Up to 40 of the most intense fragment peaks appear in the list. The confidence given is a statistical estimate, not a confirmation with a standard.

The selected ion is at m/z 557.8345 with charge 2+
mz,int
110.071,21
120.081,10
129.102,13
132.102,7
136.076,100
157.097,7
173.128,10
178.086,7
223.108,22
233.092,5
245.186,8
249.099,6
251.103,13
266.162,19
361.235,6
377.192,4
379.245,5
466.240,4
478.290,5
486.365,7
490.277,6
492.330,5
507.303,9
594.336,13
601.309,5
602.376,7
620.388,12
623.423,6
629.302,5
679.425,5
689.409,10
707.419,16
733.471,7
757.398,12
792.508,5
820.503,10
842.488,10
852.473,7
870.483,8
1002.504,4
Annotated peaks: 132.102 -> y1 +L; 245.186 -> y2 +L; 486.365 -> y4 +KL; 623.423 -> y5 +H; 251.103 -> b2 +YS; 629.302 -> b5 +LQH; 757.398 -> b6 +K; 870.483 -> b7 +L; 233.092 -> b2-H2O; 852.473 -> b7-H2O; 223.108 -> a2; 601.309 -> a5; 842.488 -> a7; 266.162 -> int HK; 379.245 -> int HKL; 466.240 -> int SLQH; 492.330 -> int HKLL; 507.303 -> int LQHK; 110.071 -> imm(H); 136.076 -> imm(Y)
What it could be:
  YSLQHKLLL - near certain
Modifications: none
Chemical formula: C53H87N13O13
Calculated monoisotopic mass: 1113.6546 Da
Precursor error: -0.2 ppm
Share of listed intensity explained: 63%
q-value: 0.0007
Protein match: Chromodomain-helicase-DNA-binding protein 4 (CHD4, Q14839)
Residues: 892-900
Taxon: Homo sapiens
Measured neutral mass: 1113.654 Da
Order not shown by the fragments: Y1-S2, L3-Q4

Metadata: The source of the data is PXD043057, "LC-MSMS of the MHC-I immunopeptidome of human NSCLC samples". The analysed material came from Homo sapiens. Sample details: material: lung tumor tissue; clinical group: non-small cell lung carcinoma; extract: MHC class I immunoprecipitation (W6/32), eluted peptides. Prep note: protease digestion skipped. The experiment used orbitrap as its mass spectrometer.